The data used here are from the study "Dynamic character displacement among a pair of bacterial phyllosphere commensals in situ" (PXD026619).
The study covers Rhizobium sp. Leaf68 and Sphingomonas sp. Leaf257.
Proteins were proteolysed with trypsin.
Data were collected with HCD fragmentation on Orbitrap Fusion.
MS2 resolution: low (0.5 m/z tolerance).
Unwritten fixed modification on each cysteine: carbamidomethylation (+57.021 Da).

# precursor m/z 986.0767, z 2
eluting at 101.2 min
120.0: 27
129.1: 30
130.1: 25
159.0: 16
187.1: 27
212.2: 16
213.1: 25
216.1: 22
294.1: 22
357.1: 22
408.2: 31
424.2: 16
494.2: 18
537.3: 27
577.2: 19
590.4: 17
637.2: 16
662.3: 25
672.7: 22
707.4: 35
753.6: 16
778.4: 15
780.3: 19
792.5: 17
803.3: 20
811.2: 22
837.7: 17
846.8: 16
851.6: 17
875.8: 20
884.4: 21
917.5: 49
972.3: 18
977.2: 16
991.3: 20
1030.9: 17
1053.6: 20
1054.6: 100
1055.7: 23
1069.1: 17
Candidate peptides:
1. LGARPAVLYLPIGIEGGFK (probable)
Modified residues: none | Chemical formula: C94H151N23O23 | Theoretical neutral mass: 1970.1353 Da | Precursor error: +1.8 ppm | Intensity explained: 43% | Residues whose order the peaks leave open: L1-L10, P11-I12, G13-I14, F18-K19
Fragment ions: 120.0 = immonium F, 129.1 = y1-H2O, 294.1 = y2, 408.2 = y4, 537.3 = y5, 707.4 = y7, 778.4 = b8 or y15-H2O++, 811.2 = b16++, 917.5 = y9, 977.2 = parent-H2O++, 1054.6 = b10, 1055.7 = b10 M+1